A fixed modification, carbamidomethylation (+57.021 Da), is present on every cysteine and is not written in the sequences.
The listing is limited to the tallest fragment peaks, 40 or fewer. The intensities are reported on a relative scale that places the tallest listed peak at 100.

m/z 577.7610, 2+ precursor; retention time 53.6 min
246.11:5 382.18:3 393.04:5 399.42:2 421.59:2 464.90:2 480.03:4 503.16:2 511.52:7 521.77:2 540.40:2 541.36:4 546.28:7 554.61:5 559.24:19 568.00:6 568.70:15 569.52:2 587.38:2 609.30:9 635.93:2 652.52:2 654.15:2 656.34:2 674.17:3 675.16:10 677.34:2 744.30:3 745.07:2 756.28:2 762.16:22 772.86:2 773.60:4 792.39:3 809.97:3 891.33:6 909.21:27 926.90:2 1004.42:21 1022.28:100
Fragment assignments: y2 246.11, y3 393.04, y4 480.03, y5 609.30, b7 675.16, b8 762.16, b9 909.21, b10 1022.28, b5-NH3 382.18, b8-H2O 744.30, b9-H2O 891.33, b10-H2O 1004.42, precursor-H2O^2 568.70
Best hit: GGLGNM[Oxidation]ESFIN
Chance of being right: 0.99
Theoretical neutral mass: 1153.5074 Da | Matched intensity: 71% | Bond coverage: 5 of 10 | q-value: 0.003 | Cleavage: one end was not made by the enzyme

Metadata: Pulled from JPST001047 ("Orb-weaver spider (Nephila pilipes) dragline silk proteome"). This sample is of Nephila pilipes origin. The peptides result from digestion with trypsin. The peptides were measured on LTQ Orbitrap. Fragment m/z values are accurate only to about 0.5.